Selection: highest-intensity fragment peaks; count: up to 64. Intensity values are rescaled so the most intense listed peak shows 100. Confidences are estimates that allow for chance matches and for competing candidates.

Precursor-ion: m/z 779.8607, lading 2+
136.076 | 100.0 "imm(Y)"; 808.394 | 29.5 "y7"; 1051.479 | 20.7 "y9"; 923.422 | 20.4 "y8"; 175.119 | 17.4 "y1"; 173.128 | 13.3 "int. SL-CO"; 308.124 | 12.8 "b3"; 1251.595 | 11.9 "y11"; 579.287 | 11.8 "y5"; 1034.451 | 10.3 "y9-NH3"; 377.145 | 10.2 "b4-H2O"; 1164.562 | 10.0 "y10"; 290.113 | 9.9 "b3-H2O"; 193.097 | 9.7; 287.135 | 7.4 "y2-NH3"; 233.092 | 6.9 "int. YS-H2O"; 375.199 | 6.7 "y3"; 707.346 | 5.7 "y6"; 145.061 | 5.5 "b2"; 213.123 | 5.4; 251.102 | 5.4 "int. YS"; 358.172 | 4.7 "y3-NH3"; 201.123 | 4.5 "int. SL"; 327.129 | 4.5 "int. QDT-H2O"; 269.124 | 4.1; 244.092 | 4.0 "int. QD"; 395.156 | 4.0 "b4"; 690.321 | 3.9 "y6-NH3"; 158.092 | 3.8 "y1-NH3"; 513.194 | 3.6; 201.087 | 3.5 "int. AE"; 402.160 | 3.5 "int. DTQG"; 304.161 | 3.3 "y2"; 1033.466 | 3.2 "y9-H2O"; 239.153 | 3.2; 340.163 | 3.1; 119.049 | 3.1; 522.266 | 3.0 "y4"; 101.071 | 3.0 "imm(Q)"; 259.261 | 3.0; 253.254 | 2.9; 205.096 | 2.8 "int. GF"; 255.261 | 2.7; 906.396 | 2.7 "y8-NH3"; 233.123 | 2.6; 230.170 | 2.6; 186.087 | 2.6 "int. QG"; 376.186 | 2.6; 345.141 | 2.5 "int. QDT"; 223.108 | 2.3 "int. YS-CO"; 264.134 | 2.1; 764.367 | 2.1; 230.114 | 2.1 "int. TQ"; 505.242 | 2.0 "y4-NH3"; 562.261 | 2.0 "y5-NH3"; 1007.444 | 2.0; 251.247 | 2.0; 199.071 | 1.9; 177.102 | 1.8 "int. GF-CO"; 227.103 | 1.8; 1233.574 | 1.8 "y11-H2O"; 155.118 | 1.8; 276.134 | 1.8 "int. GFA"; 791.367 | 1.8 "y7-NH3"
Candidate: SGYSLQDTQGFAER [99%]
PTMs: none | Mass error: +0.6 ppm | Matched intensity: 86% | Bonds covered: 12 of 13 | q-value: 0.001 | Measured neutral mass: 1557.707 Da

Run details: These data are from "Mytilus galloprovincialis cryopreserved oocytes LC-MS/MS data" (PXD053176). Species of origin: Mytilus galloprovincialis. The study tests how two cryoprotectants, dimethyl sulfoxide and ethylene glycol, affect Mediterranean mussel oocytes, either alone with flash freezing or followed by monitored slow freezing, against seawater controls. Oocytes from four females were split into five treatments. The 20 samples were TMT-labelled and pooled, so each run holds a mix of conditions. The proteins had been digested by trypsin. Data were collected on LTQ Orbitrap Elite.